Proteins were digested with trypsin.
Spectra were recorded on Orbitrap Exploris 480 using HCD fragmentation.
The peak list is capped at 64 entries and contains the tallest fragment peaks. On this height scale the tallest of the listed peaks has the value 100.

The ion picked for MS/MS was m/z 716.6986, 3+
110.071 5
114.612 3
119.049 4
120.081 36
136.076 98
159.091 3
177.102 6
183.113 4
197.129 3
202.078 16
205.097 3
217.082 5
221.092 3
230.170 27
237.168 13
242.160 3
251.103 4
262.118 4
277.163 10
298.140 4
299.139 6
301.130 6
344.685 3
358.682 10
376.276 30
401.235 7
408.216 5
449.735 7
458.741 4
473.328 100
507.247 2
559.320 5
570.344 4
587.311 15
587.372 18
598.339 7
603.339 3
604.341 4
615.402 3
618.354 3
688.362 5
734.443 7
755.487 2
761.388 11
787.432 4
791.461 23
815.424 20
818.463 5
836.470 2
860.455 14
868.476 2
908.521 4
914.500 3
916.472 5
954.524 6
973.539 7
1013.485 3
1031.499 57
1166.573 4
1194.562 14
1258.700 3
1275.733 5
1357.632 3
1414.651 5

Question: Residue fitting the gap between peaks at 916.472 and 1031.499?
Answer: The difference is 115.027, which corresponds to aspartate (D), residue mass 115.027.

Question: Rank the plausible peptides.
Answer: [TMT6plex]-GNWEVTDYYGFNPK[TMT6plex] (99%)

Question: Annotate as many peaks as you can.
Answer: 473.33 = y2, 136.08 = Imm-Y, 1031.50 = b7, 120.08 = Imm-F, 376.28 = y1, 230.17 = tag ion, 791.46 = y5, 815.42 = b5, 587.37 = y3, 587.31 = b3, 1194.56 = b8, 237.17 = y2++, 734.44 = y4, 401.24 = b2, 954.52 = y6, 177.10 = GF-CO internal, 301.13 = NW internal, 916.47 = b6, 217.08 = TD internal, 1414.65 = b10, 559.32 = a3, 787.43 = a5, 262.12 = FN internal, 570.34 = y3-NH3, 1166.57 = a8, 205.10 = GF internal, 1013.49 = b7-H2O, 159.09 = Imm-W, 221.09 = YG internal, 1357.63 = b9

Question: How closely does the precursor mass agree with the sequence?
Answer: The m/z calculates to 716.6983, so the error is +0.5 ppm.

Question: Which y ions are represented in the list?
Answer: y1, y2, y3, y4, y5 and y6.